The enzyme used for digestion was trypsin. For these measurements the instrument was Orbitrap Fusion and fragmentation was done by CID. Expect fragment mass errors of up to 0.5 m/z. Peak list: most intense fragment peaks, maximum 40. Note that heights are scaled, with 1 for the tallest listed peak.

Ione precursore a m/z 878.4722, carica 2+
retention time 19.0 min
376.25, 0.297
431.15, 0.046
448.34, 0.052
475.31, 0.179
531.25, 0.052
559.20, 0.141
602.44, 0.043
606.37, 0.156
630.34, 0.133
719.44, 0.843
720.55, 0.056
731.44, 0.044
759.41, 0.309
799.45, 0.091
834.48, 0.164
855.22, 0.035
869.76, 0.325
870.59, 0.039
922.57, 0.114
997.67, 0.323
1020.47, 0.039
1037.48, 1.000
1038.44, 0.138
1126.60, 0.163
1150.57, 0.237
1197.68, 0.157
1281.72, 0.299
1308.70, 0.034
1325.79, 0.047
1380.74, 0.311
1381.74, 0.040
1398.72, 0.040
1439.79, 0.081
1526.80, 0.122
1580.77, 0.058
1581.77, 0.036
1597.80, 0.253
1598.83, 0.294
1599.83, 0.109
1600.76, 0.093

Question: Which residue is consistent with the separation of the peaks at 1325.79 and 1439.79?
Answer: They sit 114.00 apart, and that matches asparagine (N) (residue mass 114.04).

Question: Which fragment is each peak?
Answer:
* 1037.48 = b7
* 719.44 = y4
* 869.76 = parent-H2O 2+
* 997.67 = y6
* 1380.74 = b10
* 759.41 = b5
* 1281.72 = b9
* 376.25 = y1
* 1150.57 = b8
* 475.31 = y2
* 834.48 = y5
* 1126.60 = y7
* 1197.68 = y8
* 606.37 = y3
* 559.20 = b3
* 1038.44 = b7 iso1
* 630.34 = b4
* 922.57 = b6
* 1439.79 = y10
* 531.25 = a3
* 1325.79 = y9
* 431.15 = b2
* 731.44 = a5
* 602.44 = a4
* 1381.74 = b10 iso1
* 1020.47 = b7-NH3
* 1308.70 = y9-NH3

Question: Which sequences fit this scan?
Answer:
  [TMT6plex]-SNQAEYDLMVK[TMT6plex] (0.99)